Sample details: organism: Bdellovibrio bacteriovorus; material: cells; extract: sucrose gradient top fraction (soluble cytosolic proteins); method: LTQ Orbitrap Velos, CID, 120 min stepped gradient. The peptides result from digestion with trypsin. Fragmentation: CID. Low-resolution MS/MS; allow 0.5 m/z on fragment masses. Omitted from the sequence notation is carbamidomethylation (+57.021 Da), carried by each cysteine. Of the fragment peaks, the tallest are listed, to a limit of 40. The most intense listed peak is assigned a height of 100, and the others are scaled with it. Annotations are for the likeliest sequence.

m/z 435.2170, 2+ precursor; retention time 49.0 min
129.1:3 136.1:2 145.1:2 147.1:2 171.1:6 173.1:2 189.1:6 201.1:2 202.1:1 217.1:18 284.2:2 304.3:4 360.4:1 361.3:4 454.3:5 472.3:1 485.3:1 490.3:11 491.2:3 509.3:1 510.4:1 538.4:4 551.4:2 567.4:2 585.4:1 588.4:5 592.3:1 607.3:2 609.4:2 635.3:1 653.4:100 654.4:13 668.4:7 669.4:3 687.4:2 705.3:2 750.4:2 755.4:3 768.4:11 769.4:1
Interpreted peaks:
* 147.1 = y1 +K
* 361.3 = y3 +TL
* 490.3 = y4 +E
* 653.4 = y5 +Y
* 768.4 = y6 +D
* 217.1 = b2 +TD
* 129.1 = y1-18
* 705.3 = b6-18
* 189.1 = a2
* 654.4 = y5 iso1
* 769.4 = y6 iso1
Interpretation: TDYETLK (0.99)
Molecular formula: C38H60N8O15
Monoisotopic mass: 868.4178 Da
Precursor mass error: +1.9 ppm
Matched intensity: 70%
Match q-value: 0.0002
Organism: Bdellovibrio bacteriovorus
Stretches of unproven order: T5-L6